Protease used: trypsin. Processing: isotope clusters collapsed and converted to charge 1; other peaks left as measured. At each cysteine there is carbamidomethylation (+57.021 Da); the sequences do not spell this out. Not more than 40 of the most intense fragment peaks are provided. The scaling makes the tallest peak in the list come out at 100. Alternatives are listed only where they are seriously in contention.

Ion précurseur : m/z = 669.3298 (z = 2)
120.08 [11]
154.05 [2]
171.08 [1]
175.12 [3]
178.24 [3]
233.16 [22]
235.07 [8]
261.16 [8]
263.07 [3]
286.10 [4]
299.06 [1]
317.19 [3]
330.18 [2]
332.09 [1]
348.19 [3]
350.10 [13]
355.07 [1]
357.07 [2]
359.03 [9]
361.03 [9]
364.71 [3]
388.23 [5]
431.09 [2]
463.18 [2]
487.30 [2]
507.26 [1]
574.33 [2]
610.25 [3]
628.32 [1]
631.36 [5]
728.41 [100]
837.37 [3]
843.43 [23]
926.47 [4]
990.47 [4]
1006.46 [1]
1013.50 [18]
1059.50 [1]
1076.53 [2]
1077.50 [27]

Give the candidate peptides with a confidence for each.
- FLSM(ox)DPGSVAAAR (prob. 99%)

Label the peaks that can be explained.
120.08,imm F
175.12,y1+
233.16,a2+
235.07,internal SM(ox)
261.16,b2+
263.07,internal M(ox)D
317.19,y3+
330.18,b3-H2O+
332.09,internal SM(ox)D-H2O
348.19,b3+
350.10,internal SM(ox)D
364.71,y8++
388.23,y4+
487.30,y5+
574.33,y6+
610.25,b5+
631.36,y7+
728.41,y8+
843.43,y9+
926.47,y10-CH4SO+
990.47,y10+
1013.50,y11-CH4SO+
1077.50,y11+

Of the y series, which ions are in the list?
y1, y3, y4, y5, y6, y7, y8, y9, y10 and y11.